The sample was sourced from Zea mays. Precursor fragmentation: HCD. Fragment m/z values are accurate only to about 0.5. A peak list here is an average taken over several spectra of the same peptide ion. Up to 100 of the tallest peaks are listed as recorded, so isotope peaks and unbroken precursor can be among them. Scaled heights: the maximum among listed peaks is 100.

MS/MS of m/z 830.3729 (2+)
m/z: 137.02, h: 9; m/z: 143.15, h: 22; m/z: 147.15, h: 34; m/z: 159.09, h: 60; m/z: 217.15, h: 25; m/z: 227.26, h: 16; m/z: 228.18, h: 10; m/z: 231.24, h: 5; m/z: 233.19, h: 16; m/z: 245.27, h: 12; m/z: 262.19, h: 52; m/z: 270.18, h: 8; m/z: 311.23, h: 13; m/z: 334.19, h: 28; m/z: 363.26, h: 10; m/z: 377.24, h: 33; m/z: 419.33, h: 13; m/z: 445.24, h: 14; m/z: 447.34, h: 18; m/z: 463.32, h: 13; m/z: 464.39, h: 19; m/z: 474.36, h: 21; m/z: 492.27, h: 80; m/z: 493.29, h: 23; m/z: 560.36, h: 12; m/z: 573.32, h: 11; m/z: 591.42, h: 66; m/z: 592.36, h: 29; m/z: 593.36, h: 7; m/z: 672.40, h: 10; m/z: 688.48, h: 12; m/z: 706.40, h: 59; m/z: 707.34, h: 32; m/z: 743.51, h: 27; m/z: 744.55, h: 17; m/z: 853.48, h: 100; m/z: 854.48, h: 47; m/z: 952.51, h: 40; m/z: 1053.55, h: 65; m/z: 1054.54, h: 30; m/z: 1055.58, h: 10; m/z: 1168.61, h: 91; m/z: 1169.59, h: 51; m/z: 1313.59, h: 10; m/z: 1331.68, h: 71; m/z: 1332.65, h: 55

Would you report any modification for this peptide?
Negative.

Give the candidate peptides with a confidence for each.
TGGLYDTVFDVDDDK
Estimated probability: 99%

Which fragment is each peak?
853.48 = y7; 1168.61 = y10; 492.27 = y4 or b5; 1331.68 = y11; 591.42 = y5; 1053.55 = y9; 159.09 = b2; 706.40 = y6; 1332.65 = y11 isotope; 262.19 = y2; 1169.59 = y10 isotope; 854.48 = y7 isotope; 952.51 = y8; 147.15 = y1; 377.24 = y3; 707.34 = y6 isotope; 1054.54 = y9 isotope; 592.36 = y5 isotope; 474.36 = b5-H2O; 464.39 = a5; 311.23 = b4-H2O; 245.27 = y2-NH3; 573.32 = y5-H2O; 1313.59 = y11-H2O

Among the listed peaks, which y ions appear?
y1, y2, y3, y5, y6, y7, y8, y9, y10 and y11.

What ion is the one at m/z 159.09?
m/z 159.09: b2, the first 2 residues (TG), charge 1+.

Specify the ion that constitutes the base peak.
The ion y7 accounts for m/z 853.48: the last 7 residues (FDVDDDK), charge 1+.

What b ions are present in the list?
b2.